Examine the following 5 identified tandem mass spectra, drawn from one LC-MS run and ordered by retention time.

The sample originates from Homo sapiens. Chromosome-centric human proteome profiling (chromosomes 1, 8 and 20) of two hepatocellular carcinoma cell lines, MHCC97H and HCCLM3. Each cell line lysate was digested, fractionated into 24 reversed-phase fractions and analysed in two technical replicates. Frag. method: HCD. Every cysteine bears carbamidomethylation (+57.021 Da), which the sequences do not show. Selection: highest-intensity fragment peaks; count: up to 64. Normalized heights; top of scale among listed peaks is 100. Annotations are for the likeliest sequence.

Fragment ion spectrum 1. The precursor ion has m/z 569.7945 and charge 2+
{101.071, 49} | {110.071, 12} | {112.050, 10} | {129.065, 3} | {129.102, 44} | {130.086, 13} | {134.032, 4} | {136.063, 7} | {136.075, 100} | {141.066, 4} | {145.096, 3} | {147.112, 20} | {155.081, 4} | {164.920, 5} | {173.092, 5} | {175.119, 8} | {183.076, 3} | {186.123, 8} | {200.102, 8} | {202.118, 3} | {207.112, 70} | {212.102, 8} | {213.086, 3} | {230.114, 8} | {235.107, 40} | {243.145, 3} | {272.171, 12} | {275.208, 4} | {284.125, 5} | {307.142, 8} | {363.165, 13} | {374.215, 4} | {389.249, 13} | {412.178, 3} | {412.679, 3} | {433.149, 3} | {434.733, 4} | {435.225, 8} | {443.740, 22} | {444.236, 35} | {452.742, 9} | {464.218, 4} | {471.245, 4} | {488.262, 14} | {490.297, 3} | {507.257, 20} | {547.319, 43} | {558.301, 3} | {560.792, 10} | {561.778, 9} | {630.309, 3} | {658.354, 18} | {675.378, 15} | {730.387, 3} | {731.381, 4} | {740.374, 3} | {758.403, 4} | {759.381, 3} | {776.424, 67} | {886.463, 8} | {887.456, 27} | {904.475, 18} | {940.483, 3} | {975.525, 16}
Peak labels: 147.112 [y1 +K], 275.208 [y2 +K], 389.249 [y4 +GG], 490.297 [y5 +T], 547.319 [y6 +G], 675.378 [y7 +Q], 776.424 [y8 +T], 904.475 [y9 +Q], 452.742 [y9(2+)], 975.525 [y10 +A], 488.262 [y10(2+)], 235.107 [b2 +YA], 363.165 [b3 +Q], 464.218 [b4 +T], 129.102 [y1-H2O], 130.086 [y1-NH3], 658.354 [y7-NH3], 758.403 [y8-H2O], 886.463 [y9-H2O], 887.456 [y9-NH3], 443.740 [y9-H2O(2+)], 444.236 [y9-NH3(2+)], 207.112 [a2], 560.792 [prec-H2O(2+)], 186.123 [internal GK], 200.102 [internal AQ], 202.118 [internal QT-CO], 212.102 [internal QT-H2O], 230.114 [internal QT], 243.145 [internal GGK], 101.071 [imm Q], 136.075 [imm Y]
Match: YAQTQGTGGKK
Posterior probability: 99%
Competing matches: n/a
Mods: none; Error: -3.0 ppm

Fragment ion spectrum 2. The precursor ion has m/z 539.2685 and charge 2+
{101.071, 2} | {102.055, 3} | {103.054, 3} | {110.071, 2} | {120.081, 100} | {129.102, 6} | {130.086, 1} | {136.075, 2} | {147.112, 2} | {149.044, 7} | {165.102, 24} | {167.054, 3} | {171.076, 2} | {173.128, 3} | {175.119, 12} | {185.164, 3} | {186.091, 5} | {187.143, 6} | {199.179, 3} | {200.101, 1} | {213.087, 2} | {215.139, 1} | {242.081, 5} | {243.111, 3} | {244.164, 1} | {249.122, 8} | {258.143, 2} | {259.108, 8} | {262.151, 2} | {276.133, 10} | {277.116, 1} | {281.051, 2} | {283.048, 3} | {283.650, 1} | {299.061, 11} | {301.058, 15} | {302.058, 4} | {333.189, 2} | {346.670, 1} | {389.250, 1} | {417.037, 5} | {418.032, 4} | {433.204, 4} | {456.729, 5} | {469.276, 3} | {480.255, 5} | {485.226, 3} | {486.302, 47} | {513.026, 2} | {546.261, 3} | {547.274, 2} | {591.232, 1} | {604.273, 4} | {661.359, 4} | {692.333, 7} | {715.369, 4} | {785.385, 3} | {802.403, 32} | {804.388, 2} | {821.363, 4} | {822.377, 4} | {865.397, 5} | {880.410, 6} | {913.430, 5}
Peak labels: 175.119 [y1 +R], 389.250 [y3 +TL], 486.302 [y4 +P], 715.369 [y6 +ND], 802.403 [y7 +S], 276.133 [b2 +FQ], 469.276 [y4-NH3], 785.385 [y7-NH3], 913.430 [y8-NH3], 456.729 [y8-H2O(2+)], 259.108 [b2-NH3], 187.143 [internal TL-CO], 213.087 [internal DP], 215.139 [internal TL], 101.071 [imm Q], 120.081 [imm F]
Match: FQSNDPTLR
Posterior probability: 98%
Competing matches: n/a
Mods: none; Error: -2.4 ppm

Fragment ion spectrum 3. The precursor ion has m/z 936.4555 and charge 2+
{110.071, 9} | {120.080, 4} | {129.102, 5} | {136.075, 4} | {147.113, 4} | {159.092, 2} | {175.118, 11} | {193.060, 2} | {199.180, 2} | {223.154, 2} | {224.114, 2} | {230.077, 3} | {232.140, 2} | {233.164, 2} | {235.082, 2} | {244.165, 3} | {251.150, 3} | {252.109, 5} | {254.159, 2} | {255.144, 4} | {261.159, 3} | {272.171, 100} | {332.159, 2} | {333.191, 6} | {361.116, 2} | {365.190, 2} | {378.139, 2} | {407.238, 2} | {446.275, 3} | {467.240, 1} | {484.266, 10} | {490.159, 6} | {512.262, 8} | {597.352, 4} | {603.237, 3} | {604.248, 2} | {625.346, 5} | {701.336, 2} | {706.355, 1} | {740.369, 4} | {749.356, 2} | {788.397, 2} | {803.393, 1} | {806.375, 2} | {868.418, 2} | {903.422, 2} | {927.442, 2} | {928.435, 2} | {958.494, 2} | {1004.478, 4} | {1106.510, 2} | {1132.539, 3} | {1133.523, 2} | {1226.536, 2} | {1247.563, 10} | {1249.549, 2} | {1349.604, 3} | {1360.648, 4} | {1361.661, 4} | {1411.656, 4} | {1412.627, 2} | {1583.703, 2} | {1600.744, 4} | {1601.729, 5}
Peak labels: 175.118 [y1 +R], 272.171 [y2 +P], 701.336 [y5 +WQD], 903.422 [y7 +TT], 1004.478 [y8 +T], 1132.539 [y9 +Q], 1247.563 [y10 +D], 1360.648 [y11 +I], 749.356 [y12(2+) +H], 806.375 [y13(2+) +N], 261.159 [b2 +FL], 512.262 [b4 +NH], 625.346 [b5 +I], 740.369 [b6 +D], 1600.744 [b13], 254.159 [y2-H2O], 255.144 [y2-NH3], 1583.703 [b13-NH3], 233.164 [a2], 484.266 [a4], 597.352 [a5], 927.442 [prec-H2O(2+)], 223.154 [internal HI-CO], 224.114 [internal NH-CO], 251.150 [internal HI], 252.109 [internal NH], 365.190 [internal LNH], 110.071 [imm H], 120.080 [imm F], 159.092 [imm W], 1361.661 [y11 isotope]
Match: FLNHIDQTTTWQDPR
Posterior probability: 99%
Competing matches: n/a
Mods: none; Error: +0.1 ppm

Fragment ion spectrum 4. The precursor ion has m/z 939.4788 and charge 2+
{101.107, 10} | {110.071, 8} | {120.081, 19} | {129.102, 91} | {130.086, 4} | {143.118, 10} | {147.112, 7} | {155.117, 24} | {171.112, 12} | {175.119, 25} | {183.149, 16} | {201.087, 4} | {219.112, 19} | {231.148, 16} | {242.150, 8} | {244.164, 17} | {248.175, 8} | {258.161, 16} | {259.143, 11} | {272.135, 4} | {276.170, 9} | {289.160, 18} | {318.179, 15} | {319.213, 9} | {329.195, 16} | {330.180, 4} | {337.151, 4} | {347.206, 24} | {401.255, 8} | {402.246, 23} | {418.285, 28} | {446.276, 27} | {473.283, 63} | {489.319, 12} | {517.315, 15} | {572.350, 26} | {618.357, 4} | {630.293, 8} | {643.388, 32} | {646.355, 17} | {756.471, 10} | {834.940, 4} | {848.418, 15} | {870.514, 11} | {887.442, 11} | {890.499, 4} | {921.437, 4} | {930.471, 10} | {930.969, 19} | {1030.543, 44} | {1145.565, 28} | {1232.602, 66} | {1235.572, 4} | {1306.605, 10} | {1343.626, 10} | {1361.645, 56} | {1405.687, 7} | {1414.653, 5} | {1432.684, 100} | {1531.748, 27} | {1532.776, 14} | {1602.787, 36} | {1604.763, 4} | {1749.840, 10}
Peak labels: 175.119 [y1 +R], 289.160 [y2 +N], 402.246 [y3 +L], 473.283 [y4 +A], 572.350 [y5 +V], 643.388 [y6 +A], 756.471 [y7 +L], 870.514 [y8 +N], 1030.543 [y9 +C], 1145.565 [y10 +D], 1232.602 [y11 +S], 1361.645 [y12 +E], 1432.684 [y13 +A], 1531.748 [y14 +V], 1602.787 [y15 +A], 276.170 [b2 +KF], 347.206 [b3 +A], 446.276 [b4 +V], 517.315 [b5 +A], 646.355 [b6 +E], 848.418 [b8 +SD], 1235.572 [b11 +CNL], 1306.605 [b12 +A], 1405.687 [b13 +V], 272.135 [y2-NH3], 1343.626 [y12-H2O], 258.161 [b2-H2O], 259.143 [b2-NH3], 329.195 [b3-H2O], 330.180 [b3-NH3], 101.107 [a1], 248.175 [a2], 319.213 [a3], 489.319 [a5], 618.357 [a6], 930.471 [prec-H2O(2+)], 930.969 [prec-NH3(2+)], 143.118 [internal AV-CO], 171.112 [internal AV], 201.087 [internal AE], 219.112 [internal FA], 242.150 [internal AVA], 318.179 [internal FAV], 120.081 [imm F]
Match: KFAVAESDCNLAVALNR
Posterior probability: 99%
Competing matches: n/a
Mods: only the fixed ones; Error: -1.9 ppm

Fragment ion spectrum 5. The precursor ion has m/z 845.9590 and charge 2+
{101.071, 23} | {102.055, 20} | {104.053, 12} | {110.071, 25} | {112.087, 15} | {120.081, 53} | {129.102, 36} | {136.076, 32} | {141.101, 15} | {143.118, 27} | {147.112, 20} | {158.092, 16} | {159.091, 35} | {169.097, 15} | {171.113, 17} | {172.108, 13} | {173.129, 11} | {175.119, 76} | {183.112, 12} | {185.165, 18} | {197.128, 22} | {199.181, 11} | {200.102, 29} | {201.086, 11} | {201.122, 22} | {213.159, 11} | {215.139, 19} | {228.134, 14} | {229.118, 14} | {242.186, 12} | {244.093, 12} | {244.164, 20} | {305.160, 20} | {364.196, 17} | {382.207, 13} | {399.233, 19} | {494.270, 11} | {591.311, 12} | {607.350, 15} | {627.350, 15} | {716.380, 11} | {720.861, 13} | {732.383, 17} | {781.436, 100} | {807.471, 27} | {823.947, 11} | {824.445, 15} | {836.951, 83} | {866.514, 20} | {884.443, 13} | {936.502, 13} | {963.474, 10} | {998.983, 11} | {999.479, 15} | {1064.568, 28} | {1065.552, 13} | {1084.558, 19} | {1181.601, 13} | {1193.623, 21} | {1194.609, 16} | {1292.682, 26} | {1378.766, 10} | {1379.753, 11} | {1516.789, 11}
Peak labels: 175.119 [y1 +R], 494.270 [y4 +TAF], 607.350 [y5 +L], 807.471 [y7 +SL], 936.502 [y8 +E], 1064.568 [y9 +Q], 1193.623 [y10 +E], 1292.682 [y11 +V], 781.436 [y13(2+) +LR], 399.233 [b3 +ELR], 627.350 [b5 +VE], 884.443 [b7 +QE], 1084.558 [b9 +SL], 1516.789 [b13], 158.092 [y1-NH3], 305.160 [y2-NH3], 716.380 [y12-NH3(2+)], 382.207 [b3-NH3], 102.055 [a1], 215.139 [a2], 836.951 [prec-H2O(2+)], 173.129 [internal SL-CO], 183.112 [internal SL-H2O], 201.122 [internal SL], 229.118 [internal VE], 101.071 [imm Q], 112.087 [imm R-NH3], 120.081 [imm F]
Match: ELRVEQESLLTAFR
Posterior probability: 99%
Competing matches: n/a
Mods: none; Error: -0.9 ppm